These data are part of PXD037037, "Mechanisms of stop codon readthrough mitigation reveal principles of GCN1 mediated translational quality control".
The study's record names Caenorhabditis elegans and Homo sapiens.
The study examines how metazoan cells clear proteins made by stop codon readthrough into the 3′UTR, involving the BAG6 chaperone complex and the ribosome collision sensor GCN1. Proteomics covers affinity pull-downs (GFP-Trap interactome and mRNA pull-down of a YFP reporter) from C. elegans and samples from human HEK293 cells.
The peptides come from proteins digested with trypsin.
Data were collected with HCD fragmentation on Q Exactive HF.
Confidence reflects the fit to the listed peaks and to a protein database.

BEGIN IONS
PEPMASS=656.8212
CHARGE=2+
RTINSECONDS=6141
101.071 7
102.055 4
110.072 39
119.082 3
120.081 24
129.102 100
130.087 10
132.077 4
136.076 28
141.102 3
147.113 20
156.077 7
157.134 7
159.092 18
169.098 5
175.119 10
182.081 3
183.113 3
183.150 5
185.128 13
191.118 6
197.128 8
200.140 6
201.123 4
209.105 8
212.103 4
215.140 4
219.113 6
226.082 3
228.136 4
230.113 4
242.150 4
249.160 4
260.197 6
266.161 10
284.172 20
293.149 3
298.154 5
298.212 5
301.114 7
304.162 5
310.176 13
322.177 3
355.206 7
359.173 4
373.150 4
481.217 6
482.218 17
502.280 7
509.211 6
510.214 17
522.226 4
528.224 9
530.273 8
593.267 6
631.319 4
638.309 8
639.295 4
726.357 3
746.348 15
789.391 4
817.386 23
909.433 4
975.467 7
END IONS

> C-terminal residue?
Tyrosine, i.e. Y.

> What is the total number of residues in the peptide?
Length: 11 residues.

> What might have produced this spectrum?
[Gln->pyro-Glu]-QLPAHTDAWKY
Confidence: near certain, 99%

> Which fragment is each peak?
* 110.072 = immonium H
* 136.076 = immonium Y
* 817.386 = b8
* 159.092 = immonium W
* 746.348 = b7
* 310.176 = y2
* 197.128 = a2
* 530.273 = b5
* 101.071 = immonium Q
* 502.280 = a5
* 593.267 = int. PAHTDA
* 789.391 = a8
* 631.319 = b6
* 373.150 = int. DAW
* 182.081 = y1
* 293.149 = y2-17
* 322.177 = b3

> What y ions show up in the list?
y1 and y2.

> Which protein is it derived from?
Complex I-B12 (CELE_Y38E10A.24, Q9NAI7, Caenorhabditis elegans), residues 58 to 68.

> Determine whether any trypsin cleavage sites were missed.
Total missed: 1 (after K10).

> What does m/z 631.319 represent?
m/z: 631.319 | Ion: b6 | Description: the first 6 residues (QLPAHT), charge 1+